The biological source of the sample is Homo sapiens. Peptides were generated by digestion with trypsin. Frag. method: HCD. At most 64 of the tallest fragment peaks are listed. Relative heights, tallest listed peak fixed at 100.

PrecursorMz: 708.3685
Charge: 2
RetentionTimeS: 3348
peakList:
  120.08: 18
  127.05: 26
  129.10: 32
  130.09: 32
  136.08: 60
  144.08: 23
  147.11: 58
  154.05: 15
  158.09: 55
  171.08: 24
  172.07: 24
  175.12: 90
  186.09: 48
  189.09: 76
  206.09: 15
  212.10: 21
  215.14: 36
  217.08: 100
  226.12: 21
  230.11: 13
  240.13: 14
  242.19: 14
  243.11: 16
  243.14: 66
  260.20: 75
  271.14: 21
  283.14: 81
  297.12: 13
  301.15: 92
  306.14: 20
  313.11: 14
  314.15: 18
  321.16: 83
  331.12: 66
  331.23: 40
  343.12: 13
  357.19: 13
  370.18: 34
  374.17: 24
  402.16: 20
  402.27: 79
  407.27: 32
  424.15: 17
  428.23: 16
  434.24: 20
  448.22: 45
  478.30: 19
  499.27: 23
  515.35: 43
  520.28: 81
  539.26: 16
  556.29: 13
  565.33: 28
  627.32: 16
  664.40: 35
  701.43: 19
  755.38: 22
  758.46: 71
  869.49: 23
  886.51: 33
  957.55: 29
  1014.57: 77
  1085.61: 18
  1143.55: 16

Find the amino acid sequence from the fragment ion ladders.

Given a precursor m/z of 708.3685 and a charge of 2+, the neutral mass equals 1414.722 Da.

y ions read from the C-terminal end; the starting point is water plus a proton (19.018):
y1 147.11: +128.09 = K
y2 260.20: +113.09 = L/I
y3 331.23: +71.03 = A
y4 402.27: +71.04 = A
y5 515.35: +113.08 = L/I
y6 701.43: +186.08 = W
y7 758.46: +57.03 = G
y8 886.51: +128.05 = Q
y9 957.55: +71.04 = A
y10 1014.57: +57.02 = G
y11 1085.61: +71.04 = A
Between the last y ion and the whole peptide (MH+): 330.12 = a stretch that the mass alone does not identify

For the b series, read from the N-terminus and start from a proton (1.007):
b2 217.08: +216.07 = a gap, perhaps D + T, or E + S
b3 331.12: +114.04 = N
b4 402.16: +71.04 = A

That gives (216.07 Da)NAGAQGWLAALK; these steps do not settle the rest. L is written for L/I.

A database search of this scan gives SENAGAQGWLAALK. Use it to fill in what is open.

The gap of 216.07 is SE, calculated 216.075.
The peptide's calculated mass is 1414.720 Da.

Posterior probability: 99%
Peaks accounted for: y1 (147.11), y2 (260.20), y3 (331.23), y4 (402.27), y5 (515.35), y6 (701.43), y7 (758.46), y8 (886.51), y9 (957.55), y10 (1014.57), y11 (1085.61), b2 (217.08), b3 (331.12), b4 (402.16), y1-H2O (129.10), y1-NH3 (130.09), y2-H2O (242.19), y8-NH3 (869.49), b3-H2O (313.11), a2 (189.09), int(NAG) (243.11), int(NAGA) (314.15), int(GWL) (357.19), int(GWLA) (428.23)